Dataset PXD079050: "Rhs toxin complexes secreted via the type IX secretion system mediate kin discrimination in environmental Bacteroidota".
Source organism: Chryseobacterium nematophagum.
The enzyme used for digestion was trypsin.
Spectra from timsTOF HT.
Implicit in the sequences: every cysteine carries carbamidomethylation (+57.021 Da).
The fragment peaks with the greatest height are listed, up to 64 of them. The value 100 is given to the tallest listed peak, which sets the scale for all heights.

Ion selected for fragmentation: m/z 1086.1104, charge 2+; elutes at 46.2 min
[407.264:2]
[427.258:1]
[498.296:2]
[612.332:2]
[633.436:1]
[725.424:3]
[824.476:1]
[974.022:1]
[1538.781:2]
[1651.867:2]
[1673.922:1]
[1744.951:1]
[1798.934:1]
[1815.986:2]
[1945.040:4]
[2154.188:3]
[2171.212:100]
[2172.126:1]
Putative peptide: IIEAAGGIVNNENKDILFIK
Assignment confidence: 99%
Other possibilities: nothing close
Chemical formula: C98H163N25O30; Bonds covered: 10 of 19; Measured neutral mass: 2170.206 Da; Order not shown by the fragments: N10-D15, F18-K20
Ions assigned: 407.264 = y3+ | 427.258 = b4+ | 498.296 = b5+ | 612.332 = b7+ | 633.436 = y5+ | 725.424 = b8+ | 824.476 = b9+ | 1538.781 = b15+ | 1651.867 = b16+ | 1673.922 = y15+ | 1744.951 = y16+ | 1815.986 = y17+ | 1945.040 = y18+ | 2171.212 = precursor+